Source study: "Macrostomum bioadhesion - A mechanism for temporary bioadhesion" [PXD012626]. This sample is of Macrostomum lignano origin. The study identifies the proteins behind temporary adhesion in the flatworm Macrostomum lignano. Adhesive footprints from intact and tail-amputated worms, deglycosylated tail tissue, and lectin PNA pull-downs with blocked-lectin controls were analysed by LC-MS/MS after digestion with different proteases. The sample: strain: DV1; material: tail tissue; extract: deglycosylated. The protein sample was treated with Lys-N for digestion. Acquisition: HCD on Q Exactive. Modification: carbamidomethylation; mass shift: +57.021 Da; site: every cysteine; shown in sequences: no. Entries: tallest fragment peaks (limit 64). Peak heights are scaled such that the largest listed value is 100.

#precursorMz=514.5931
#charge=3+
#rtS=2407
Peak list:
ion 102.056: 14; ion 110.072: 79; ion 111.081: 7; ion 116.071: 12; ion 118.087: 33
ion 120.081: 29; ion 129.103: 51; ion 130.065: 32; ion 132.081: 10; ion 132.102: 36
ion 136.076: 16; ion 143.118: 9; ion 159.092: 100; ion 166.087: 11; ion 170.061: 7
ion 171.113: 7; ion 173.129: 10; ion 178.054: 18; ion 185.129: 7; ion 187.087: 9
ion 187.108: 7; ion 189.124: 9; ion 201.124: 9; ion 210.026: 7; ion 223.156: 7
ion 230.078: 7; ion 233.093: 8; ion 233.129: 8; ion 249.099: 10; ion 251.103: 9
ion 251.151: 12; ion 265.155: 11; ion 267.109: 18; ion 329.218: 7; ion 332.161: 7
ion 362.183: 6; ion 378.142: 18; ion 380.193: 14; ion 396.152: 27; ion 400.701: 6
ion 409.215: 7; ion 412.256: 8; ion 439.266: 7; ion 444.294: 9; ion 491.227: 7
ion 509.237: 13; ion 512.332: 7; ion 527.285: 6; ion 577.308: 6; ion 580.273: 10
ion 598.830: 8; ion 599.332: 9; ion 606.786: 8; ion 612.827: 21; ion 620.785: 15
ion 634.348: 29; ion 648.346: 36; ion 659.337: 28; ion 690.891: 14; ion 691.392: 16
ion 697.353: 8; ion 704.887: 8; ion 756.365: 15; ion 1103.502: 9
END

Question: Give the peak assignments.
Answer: 118.087: y1, 189.124: y2, 439.266: y4, 697.353: y6, 329.218: b3, 659.337: b6, 1103.502: b9, 620.785: b10(2+), 171.113: y2-H2O, 412.256: b4-H2O, 527.285: b5-NH3, 362.183: int. EHL-H2O, 378.142: int. EEH-H2O, 380.193: int. EHL, 396.152: int. EEH, 509.237: int. EEHL, 102.056: imm. E, 110.072: imm. H, 159.092: imm. W

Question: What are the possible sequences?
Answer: KSLTNDWEEHLAV
Probability correct: 0.99
Other candidates: n/a

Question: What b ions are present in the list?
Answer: b3, b6, b9 and b10.

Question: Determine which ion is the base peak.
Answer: mz=159.092; ion=imm. W; description=the immonium ion of tryptophan